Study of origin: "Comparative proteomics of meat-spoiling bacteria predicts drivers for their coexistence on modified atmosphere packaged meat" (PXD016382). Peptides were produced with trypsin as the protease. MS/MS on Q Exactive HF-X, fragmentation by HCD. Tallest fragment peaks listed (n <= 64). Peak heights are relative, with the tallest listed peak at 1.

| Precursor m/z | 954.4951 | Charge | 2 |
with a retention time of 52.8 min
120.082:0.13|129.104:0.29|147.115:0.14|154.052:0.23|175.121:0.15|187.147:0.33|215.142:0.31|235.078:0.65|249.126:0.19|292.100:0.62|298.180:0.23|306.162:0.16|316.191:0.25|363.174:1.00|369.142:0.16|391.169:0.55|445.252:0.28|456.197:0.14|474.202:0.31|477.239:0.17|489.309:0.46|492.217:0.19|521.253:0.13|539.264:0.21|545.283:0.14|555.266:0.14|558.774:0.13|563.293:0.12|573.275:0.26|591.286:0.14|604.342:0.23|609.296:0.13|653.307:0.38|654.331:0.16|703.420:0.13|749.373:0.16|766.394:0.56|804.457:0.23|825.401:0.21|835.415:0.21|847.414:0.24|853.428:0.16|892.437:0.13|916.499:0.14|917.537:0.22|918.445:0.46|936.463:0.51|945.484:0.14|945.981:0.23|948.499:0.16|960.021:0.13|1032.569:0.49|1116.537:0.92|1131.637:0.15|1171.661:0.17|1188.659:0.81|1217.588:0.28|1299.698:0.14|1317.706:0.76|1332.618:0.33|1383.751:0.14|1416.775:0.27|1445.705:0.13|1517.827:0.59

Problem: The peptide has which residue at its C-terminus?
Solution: Lysine (K)

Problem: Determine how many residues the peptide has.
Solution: It has 19 residues.

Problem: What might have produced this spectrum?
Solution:
  SM[Oxidation]GVTVEGVDLTVDGTAIK [99%]

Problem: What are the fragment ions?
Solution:
- y1-18, 129.104
- y1, 147.115
- b2, 235.078
- b3, 292.100
- a4, 363.174
- b4, 391.169
- b5-18, 474.202
- y5, 489.309
- b5, 492.217
- a6, 563.293
- b6-18, 573.275
- b6, 591.286
- y6, 604.342
- y8, 804.457
- y9, 917.537
- precursor-18(2+), 945.484
- precursor-17(2+), 945.981
- y10, 1032.569
- y11, 1131.637
- y12, 1188.659
- y13-18, 1299.698
- y13, 1317.706
- y14, 1416.775
- y15, 1517.827
Probable second peptide in the scan: TITFLDTPGHAAFTEMR (2+, m/z 954.48): y1 175.121, b2 215.142, y2 306.162, b3 316.191, y7 825.401, y10 1116.537, y11 1217.588, y12 1332.618, y13 1445.705